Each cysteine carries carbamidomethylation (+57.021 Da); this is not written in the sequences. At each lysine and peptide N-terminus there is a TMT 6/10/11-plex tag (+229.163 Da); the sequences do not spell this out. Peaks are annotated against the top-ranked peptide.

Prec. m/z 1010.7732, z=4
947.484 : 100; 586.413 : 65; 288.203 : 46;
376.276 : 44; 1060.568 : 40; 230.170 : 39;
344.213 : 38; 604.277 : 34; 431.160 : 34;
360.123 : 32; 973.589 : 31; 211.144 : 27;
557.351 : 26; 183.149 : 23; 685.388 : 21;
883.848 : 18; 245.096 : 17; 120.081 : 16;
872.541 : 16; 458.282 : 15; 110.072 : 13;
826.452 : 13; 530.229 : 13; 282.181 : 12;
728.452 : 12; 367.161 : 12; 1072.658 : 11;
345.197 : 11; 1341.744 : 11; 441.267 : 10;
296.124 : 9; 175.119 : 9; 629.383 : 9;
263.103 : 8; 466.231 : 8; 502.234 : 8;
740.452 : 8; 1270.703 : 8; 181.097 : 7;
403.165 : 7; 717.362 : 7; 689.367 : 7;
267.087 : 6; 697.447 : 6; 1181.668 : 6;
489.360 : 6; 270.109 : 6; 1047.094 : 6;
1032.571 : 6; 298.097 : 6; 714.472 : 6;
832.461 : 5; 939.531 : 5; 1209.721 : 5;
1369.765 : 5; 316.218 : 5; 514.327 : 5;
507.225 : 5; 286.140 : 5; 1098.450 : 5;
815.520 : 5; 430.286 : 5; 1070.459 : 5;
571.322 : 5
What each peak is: y1 +K 376.276 | y2 +I 489.360 | y3 +P 586.413 | y4 +Q 714.472 | y5 +T 815.520 | y6 +G 872.541 | y7 +T 973.589 | y8 +V 1072.658 | y9 +H 1209.721 | b1 +N 344.213 | b2 +P 441.267 | b4 +PF 685.388 | b5 +F 832.461 | b6 +D 947.484 | b7 +I 1060.568 | b9 +PL 1270.703 | b10 +A 1341.744 | y4-NH3 697.447 | a1 316.218 | a7 1032.571 | int IP-CO 183.149 | int IP 211.144 | int PM(ox) 245.096 | int FD 263.103 | int PLA 282.181 | int DAV 286.140 | int CH 298.097 | int PM(ox)D 360.123 | int LEC 403.165 | int APM(ox)D 431.160 | int PFFD 507.225 | int PM(ox)DAV 530.229 | int PPFFD 604.277 | int PPFFDI 717.362 | imm(H) 110.072 | imm(F) 120.081 | cleaved tag 230.170
Peptide: NPPFFDIPLAPM(ox)DAVVGESADLECHVTGTQPIK
Certainty: secure, 99%
Other contenders: -
Chemical formula: C175[13C]8H285N41[15N]2O55S2
Calculated monoisotopic mass: 4039.0477 Da
Error: +4.0 ppm
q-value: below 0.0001
From protein: Titin (Ttn, A2ASS6)
Residues: 9039-9071
Order not fixed by the main ion series: P3-F4, P8-L9, P11-C24

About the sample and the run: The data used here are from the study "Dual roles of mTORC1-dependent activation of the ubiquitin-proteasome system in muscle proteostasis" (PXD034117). The sample was taken from Mus musculus. Recorded for this sample: material: skeletal muscle. The sample was digested using trypsin. Acquired on Q Exactive HF.